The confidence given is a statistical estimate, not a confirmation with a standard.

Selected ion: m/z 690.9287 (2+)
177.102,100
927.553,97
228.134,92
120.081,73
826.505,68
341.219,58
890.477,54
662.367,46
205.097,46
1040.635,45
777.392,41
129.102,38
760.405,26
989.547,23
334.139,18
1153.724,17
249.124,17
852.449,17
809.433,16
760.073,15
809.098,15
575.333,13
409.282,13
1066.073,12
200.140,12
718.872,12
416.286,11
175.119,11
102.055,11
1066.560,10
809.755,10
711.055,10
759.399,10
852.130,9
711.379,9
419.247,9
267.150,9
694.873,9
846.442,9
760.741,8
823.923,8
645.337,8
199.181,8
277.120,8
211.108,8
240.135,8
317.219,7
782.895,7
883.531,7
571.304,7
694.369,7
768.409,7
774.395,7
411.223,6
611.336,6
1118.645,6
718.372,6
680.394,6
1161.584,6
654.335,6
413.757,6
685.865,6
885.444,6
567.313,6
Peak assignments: 317.22 is y(3) +GLK; 416.29 is y(4) +V; 826.51 is y(8); 413.76 is y(8)++; 927.55 is y(9) +T; 1040.64 is y(10) +I; 1153.72 is y(11) +L; 228.13 is b(2) +IN; 341.22 is b(3) +L; 129.10 is y(1)-H2O; 211.11 is b(2)-NH3; 200.14 is a(2); 411.22 is int(PAEI); 567.31 is int(PAEIVG); 102.06 is imm E
ID: INLITPAEIVGLK
Estimated confidence: 99%
Could also be: none found
Formula: C64H113N15O18
Error: +2.9 ppm
Matched intensity: 38%
Backbone bonds with an ion: 6 of 12
From protein: Ferredoxin--NADP reductase (Celly_0879, F0RD24)
Position in protein: 205-217
Taxon: Cellulophaga lytica
Observed mass: 1379.843 Da

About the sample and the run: The study covers Cellulophaga lytica and Pseudosulfitobacter pseudonitzschiae. Conditions of this sample: material: cells from agar colonies; medium: RMAR agar (1.2% agar). Peptides were produced with trypsin as the protease. Instrument: Orbitrap Exploris 480 (fragmentation by HCD).